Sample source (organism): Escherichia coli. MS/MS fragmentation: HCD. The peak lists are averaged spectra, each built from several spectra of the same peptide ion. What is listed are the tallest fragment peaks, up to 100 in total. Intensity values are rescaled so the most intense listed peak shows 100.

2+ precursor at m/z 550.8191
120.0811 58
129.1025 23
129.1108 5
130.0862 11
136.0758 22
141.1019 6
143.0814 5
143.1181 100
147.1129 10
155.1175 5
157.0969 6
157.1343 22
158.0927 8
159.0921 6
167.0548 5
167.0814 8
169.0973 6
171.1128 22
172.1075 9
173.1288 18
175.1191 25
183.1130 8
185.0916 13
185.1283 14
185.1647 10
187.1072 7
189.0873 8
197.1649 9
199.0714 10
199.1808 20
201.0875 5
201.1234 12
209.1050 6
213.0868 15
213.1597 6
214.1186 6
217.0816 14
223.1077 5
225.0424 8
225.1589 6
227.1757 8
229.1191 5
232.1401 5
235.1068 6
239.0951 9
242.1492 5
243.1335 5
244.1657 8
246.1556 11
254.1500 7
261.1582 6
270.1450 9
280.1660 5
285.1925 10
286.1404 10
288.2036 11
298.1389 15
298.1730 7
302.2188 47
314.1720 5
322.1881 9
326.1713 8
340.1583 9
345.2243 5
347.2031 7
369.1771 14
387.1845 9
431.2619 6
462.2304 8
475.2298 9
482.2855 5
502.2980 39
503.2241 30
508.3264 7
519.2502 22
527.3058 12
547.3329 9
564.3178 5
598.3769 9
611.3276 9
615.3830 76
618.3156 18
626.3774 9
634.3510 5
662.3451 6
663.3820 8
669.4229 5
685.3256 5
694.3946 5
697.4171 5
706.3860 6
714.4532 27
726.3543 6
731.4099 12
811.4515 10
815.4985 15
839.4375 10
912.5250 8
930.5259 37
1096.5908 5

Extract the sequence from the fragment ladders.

The precursor appears at m/z 550.8191 with charge 2+; its neutral mass is 1099.624 Da.

The y series goes from the C-terminus, and its starting value is water plus a proton (19.018):
y1 175.1191: +156.1013 = R
y2 302.2188: +127.0997 = L/I(+14.02)
y3 431.2619: +129.0431 = E
y4 502.2980: +71.0361 = A
y5 615.3830: +113.0850 = L/I
y6 714.4532: +99.0702 = V
y7 815.4985: +101.0453 = T
y8 930.5259: +115.0274 = D
Delta mass, final y ion to intact peptide (MH+): 170.11 = perhaps A + V, or G + L/I (order unknown)

b ions in order from the N-terminus, measured from a proton (1.007):
b2 171.1128: +170.1055 = perhaps A + V, or G + L/I (order unknown)
b3 286.1404: +115.0276 = D
b4 387.1845: +101.0441 = T

Putting the steps together: (170.1055 Da)DTVLAEL(me)R. This is not a full sequence. Read L as L or I.

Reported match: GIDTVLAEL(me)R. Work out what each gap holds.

170.1055 = GI (calculated 170.106)
The peptide's calculated mass is 1099.624 Da.

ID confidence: very high
Fragment matches: a2 at 143.1181, y5 at 615.3830, y2 at 302.2188, y4 at 502.2980, y8 at 930.5259, y6 at 714.4532, y1 at 175.1191, b2 at 171.1128, y7 at 815.4985, b4-H2O at 369.1771, b3 at 286.1404, y2-NH3 at 285.1925, b4 at 387.1845, y1-NH3 at 158.0927, y3 at 431.2619, imm. R at 129.1108, internal LAE at 314.1720